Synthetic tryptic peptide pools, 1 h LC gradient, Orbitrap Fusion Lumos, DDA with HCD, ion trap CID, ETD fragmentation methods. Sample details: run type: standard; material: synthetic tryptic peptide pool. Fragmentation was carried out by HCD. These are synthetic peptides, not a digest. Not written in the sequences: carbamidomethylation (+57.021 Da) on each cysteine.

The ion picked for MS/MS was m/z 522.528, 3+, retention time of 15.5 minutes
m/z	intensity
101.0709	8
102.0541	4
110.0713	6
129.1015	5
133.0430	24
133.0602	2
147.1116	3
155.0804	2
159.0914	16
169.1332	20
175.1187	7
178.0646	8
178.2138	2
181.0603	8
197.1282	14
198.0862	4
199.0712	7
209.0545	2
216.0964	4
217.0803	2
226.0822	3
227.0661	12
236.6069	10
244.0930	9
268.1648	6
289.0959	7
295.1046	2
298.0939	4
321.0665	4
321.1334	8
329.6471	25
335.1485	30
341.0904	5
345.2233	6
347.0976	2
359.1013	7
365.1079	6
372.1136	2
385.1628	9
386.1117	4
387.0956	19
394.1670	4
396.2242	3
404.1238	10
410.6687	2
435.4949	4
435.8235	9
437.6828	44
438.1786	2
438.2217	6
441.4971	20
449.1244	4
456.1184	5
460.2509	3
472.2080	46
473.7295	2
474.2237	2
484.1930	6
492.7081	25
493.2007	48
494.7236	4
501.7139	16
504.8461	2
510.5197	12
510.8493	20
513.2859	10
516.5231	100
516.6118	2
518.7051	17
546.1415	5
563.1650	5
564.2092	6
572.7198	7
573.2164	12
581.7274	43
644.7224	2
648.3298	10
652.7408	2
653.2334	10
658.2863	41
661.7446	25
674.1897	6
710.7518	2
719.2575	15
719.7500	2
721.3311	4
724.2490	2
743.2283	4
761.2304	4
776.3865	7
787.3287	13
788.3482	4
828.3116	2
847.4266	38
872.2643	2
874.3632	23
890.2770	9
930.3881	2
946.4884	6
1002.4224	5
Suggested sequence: QDCCQSEWHCR [very strong, 99%]
Monoisotopic mass: 1564.5606 Da
Matched intensity: 71%
Backbone bonds with an ion: 10 of 10
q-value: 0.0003
Observed mass: 1564.562 Da
Order not fixed by the main ion series: none
Annotation: 516.5231 [p-H2O+++] | 493.2007 [y7-NH3++] | 472.2080 [y3] | 437.6828 [y6++] | 581.7274 [y8++] | 658.2863 [y4] | 335.1485 [y2] | 492.7081 [y7-H2O++] | 329.6471 [y4++] | 661.7446 [y9++] | 133.0430 [imm C(cam)] | 874.3632 [y6] | 441.4971 [y9+++] | 387.0956 [b3-NH3] | 159.0914 [imm W] | 501.7139 [y7++] | 719.2575 [y10++] | 787.3287 [y5] | 227.0661 [b2-NH3] | 573.2164 [y8-NH3++] | 404.1238 [b3] | 236.6069 [y3++] | 653.2334 [y9-NH3++] | 244.0930 [b2] | 385.1628 [y5-H2O++] | 890.2770 [b7-H2O] | 321.1334 [y4-NH3++] | 101.0709 [a1] | 175.1187 [y1] | 199.0712 [int SE-H2O] | 289.0959 [int CQ] | 572.7198 [y8-H2O++] | 110.0713 [imm H] | 546.1415 [b4-H2O] | 1002.4224 [y7] | 386.1117 [b3-H2O] | 394.1670 [y5++] | 761.2304 [b6-H2O] | 298.0939 [int HC] | 102.0541 [imm E] | 321.0665 [int CC] | 216.0964 [a2] | 449.1244 [int CCQ] | 226.0822 [b2-H2O] | 710.7518 [y10-NH3++] | 719.7500 [y10++ isotope] | 217.0803 [int SE] | 652.7408 [y9-H2O++] | 438.1786 [y6++ isotope]